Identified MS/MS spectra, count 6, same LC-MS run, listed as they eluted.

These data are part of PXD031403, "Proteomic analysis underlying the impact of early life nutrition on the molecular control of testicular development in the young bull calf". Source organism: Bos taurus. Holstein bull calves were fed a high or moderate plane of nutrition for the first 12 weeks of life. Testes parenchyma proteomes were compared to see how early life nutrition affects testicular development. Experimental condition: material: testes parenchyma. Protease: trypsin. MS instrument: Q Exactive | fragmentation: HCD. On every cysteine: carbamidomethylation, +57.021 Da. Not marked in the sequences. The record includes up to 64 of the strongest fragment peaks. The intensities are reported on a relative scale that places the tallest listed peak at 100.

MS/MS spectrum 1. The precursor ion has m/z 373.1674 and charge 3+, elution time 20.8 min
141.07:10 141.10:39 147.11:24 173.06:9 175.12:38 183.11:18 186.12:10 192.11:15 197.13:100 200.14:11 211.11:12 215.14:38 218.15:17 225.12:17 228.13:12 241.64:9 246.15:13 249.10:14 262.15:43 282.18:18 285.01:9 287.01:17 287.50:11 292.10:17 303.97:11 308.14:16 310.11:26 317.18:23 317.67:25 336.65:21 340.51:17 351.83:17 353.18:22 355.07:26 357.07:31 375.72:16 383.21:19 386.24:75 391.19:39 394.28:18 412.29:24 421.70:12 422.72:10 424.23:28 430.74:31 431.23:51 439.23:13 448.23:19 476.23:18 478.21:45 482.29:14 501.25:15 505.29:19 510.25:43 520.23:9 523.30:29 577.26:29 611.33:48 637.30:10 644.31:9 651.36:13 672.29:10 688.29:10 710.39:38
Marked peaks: 141.07 b2-CH4SO; 175.12 y1; 308.14 y5++; 336.65 y6++; 351.83 precursor-CH4SO+++; 421.70 y8++; 439.23 b6-CH4SO; 478.21 y4; 672.29 y6
Candidate peptides:
#1 M(+15.99)GAGLGHGMDR (90%)
PTMs: oxidation on M1; Monoisotopic mass: 1116.4804 Da; Precursor neutral mass: 1116.480 Da

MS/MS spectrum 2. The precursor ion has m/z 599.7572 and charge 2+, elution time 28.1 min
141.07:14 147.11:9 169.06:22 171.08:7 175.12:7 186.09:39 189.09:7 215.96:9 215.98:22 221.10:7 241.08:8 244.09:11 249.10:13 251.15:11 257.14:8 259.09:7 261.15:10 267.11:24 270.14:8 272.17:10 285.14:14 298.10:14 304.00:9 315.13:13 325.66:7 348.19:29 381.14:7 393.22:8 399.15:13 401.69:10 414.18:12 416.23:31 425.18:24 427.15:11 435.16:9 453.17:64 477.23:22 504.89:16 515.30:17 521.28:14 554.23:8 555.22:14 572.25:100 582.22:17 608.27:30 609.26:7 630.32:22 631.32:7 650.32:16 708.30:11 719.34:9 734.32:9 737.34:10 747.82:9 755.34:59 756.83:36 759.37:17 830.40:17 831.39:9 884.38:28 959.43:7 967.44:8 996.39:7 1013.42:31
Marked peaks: 147.11 y1; 169.06 b2-NH3; 186.09 b2; 261.15 y2; 298.10 b3-NH3; 315.13 b3; 348.19 y3; 427.15 b4-NH3; 477.23 y4; 608.27 y5; 737.34 y6-H2O; 755.34 y6; 884.38 y7; 996.39 y8-NH3; 1013.42 y8
Candidate peptides:
#1 ANEEFMESNK (99%)
PTMs: none; Monoisotopic mass: 1197.4972 Da; Precursor neutral mass: 1197.500 Da
Looks chimeric with: HLAAQESTEAEDVGSPR [z=3] - 175.12 y1; 251.15 b2; 272.17 y2; 416.23 y4; 515.30 y5; 521.28 b5; 630.32 y6; 650.32 b6; 759.37 y7; 830.40 y8

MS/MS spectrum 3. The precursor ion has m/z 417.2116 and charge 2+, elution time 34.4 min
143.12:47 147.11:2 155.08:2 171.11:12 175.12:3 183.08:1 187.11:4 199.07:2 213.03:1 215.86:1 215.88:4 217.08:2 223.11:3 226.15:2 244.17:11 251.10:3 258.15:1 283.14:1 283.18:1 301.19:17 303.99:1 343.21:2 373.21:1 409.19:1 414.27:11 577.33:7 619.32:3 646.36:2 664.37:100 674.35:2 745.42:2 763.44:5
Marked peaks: 175.12 y1; 187.11 a2; 343.21 y3; 619.32 y5
Candidate peptides:
#1 DVFEPAR (85%)
#2 none of these (15%)
PTMs: none; Monoisotopic mass: 832.4079 Da; Precursor neutral mass: 832.409 Da
Looks chimeric with: AVSYLGPK [z=2] - 147.11 y1; 171.11 b2; 244.17 y2; 258.15 b3; 301.19 y3; 414.27 y4; 577.33 y5; 664.37 y6; 763.44 y7

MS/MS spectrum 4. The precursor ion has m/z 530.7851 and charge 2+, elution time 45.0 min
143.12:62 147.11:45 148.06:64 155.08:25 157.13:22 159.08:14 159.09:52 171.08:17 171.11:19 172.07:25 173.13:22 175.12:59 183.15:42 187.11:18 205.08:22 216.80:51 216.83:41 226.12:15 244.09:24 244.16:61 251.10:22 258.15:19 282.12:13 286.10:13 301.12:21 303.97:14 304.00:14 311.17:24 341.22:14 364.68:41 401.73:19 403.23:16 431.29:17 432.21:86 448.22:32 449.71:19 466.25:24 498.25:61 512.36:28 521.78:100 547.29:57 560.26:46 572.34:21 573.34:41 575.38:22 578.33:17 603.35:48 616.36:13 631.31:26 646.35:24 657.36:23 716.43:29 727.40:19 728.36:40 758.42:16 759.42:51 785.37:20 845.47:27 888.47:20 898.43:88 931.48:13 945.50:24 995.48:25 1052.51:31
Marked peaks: 175.12 y1; 403.23 y3; 521.78 precursor-H2O++; 603.35 y5; 716.43 y6; 845.47 y7
Candidate peptides:
#1 QSELSIVER (90%)
PTMs: none; Monoisotopic mass: 1059.5560 Da; Precursor neutral mass: 1059.556 Da

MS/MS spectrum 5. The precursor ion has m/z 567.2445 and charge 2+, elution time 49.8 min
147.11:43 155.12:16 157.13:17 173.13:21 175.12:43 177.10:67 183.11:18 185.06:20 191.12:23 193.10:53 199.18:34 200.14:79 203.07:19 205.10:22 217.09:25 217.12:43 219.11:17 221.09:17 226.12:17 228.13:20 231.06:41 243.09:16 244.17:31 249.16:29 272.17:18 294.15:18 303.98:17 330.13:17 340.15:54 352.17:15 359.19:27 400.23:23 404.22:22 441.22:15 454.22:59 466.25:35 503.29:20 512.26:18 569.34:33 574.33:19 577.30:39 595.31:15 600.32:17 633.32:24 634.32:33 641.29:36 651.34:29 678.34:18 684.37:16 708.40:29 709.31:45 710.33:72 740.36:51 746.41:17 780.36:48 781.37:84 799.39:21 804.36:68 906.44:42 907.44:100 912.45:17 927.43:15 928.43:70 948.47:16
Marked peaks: 147.11 y1; 203.07 a2; 231.06 b2; 294.15 y2; 330.13 b3; 441.22 y3; 512.26 y4; 577.30 y5-CH4SO; 641.29 y5; 740.36 y6-CH4SO; 804.36 y6
Candidate peptides:
#1 DDVYEAFM(+15.99)K (90%)
PTMs: oxidation on M8; Monoisotopic mass: 1132.4747 Da; Precursor neutral mass: 1132.474 Da

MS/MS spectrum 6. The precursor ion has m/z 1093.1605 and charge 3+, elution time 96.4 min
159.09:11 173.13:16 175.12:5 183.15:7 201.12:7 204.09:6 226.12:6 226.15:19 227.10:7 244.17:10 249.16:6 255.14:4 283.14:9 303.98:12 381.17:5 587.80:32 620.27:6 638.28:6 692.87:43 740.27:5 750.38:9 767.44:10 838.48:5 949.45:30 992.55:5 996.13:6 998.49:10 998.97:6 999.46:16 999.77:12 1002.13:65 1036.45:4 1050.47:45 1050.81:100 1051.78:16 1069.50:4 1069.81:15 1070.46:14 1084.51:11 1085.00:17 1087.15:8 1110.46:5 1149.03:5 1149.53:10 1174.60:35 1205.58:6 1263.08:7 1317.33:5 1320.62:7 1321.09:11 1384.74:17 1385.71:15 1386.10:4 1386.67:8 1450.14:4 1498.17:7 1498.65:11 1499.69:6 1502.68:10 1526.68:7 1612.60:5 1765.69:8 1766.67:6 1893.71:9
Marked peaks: 159.09 W immonium; 175.12 y1; 226.12 b3; 255.14 a4; 283.14 b4; 381.17 internal PGPE; 587.80 y10++; 620.27 b7-H2O; 638.28 b7; 692.87 y12++; 750.38 y13++; 949.45 y8; 998.49 y17++; 1050.47 y28+++; 1050.81 y28+++ 13C; 1084.51 y19++; 1085.00 y19++ 13C; 1087.15 precursor-H2O+++; 1110.46 b11; 1149.03 y20++; 1149.53 y20++ 13C; 1174.60 y10; 1205.58 y21++; 1263.08 y22++; 1320.62 y23++; 1384.74 y12; 1450.14 b28-H2O++; 1498.17 y26++; 1526.68 y27++; 1893.71 b18
Candidate peptides:
#1 AGPGPEEDDLEGDSFFDDPIPKPEAAYGWR (90%)
PTMs: none; Monoisotopic mass: 3276.4524 Da; Precursor neutral mass: 3276.460 Da